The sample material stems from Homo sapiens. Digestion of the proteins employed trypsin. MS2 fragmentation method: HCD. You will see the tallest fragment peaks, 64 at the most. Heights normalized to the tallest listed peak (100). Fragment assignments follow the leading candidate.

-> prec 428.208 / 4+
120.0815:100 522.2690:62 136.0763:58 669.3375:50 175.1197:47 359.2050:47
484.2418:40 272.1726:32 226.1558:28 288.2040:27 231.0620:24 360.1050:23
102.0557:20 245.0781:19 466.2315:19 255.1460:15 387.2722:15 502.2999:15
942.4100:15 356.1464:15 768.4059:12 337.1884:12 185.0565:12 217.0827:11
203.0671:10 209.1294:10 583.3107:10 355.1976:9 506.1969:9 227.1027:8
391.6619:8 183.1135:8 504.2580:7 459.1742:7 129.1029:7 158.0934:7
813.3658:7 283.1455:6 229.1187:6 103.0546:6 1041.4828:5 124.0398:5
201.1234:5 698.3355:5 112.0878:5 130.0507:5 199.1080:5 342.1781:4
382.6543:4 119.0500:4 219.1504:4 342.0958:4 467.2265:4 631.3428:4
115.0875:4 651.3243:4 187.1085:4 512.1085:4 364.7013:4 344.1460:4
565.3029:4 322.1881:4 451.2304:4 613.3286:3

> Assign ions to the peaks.
175.1197 = y1 | 272.1726 = y2 | 359.2050 = y3 | 522.2690 = y4 | 669.3375 = y5 | 768.4059 = y6 | 226.1558 = b2 | 355.1976 = b3 | 484.2418 = b4 | 583.3107 = b5 | 698.3355 = b6 | 813.3658 = b7 | 942.4100 = b8 | 1041.4828 = b9 | 158.0934 = y1-NH3 | 255.1460 = y2-NH3 | 342.1781 = y3-NH3 | 504.2580 = y4-H2O | 651.3243 = y5-H2O | 209.1294 = b2-NH3 | 337.1884 = b3-H2O | 466.2315 = b4-H2O | 565.3029 = b5-H2O | 199.1080 = int. PE-CO | 201.1234 = int. EV-CO | 203.0671 = int. DD-CO | 217.0827 = int. DE-CO | 227.1027 = int. PE | 229.1187 = int. EV | 231.0620 = int. DD | 245.0781 = int. DE | 342.0958 = int. DDE-H2O | 344.1460 = int. EVD | 356.1464 = int. PEE | 360.1050 = int. DDE | 459.1742 = int. EVDD | 102.0557 = immonium E | 112.0878 = immonium R-NH3 | 120.0815 = immonium F | 136.0763 = immonium Y

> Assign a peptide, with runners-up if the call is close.
KPEEVDDEVFYSPR [very high]

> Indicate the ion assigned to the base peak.
For m/z 120.0815, the assignment is immonium F: the immonium ion of phenylalanine.

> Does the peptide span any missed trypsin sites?
None present.

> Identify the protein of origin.
Ornithine transcarbamylase, mitochondrial (OTC, P00480), residues 307 to 320.